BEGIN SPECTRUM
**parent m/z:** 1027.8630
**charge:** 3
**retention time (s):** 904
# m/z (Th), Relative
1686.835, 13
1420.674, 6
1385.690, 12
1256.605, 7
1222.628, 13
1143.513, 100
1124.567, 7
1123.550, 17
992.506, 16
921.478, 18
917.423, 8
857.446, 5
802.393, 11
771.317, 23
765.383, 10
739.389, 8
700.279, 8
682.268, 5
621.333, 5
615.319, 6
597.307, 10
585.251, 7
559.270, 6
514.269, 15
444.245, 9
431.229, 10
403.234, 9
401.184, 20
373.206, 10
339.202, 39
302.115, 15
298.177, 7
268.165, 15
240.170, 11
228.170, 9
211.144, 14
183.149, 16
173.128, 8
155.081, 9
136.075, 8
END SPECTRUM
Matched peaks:
373.206	y3 +PEK
444.245	y4 +A
559.270	y5 +D
802.393	y7 +DK
917.423	y8 +D
1143.513	y10 +PE
1256.605	y11 +I
1686.835	y15
298.177	b3 +SLP
921.478	b9-H2O
173.128	a2
268.165	internal PGI
302.115	internal PGM[Oxidation]
339.202	internal PLQ
401.184	internal PGM[Oxidation]V
431.229	internal PGIY
514.269	internal PGM[Oxidation]VI
585.251	internal PEDDK
615.319	internal PGM[Oxidation]VIT
700.279	internal PEDDKD
136.075	imm. Y
Assignment: SLPLQPGM[Oxidation]VITIEPGIYIPEDDKDAPEK (90%)
PTMs: oxidation on M8 | Theoretical neutral mass: 3080.5628 Da | Precursor error: +1.4 ppm | Explained intensity: 62% | Bonds covered: 9 of 27

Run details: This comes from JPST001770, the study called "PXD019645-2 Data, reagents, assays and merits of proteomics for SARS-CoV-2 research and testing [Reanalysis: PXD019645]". The digest was prepared with trypsin. The instrument in this experiment was Orbitrap Fusion Lumos.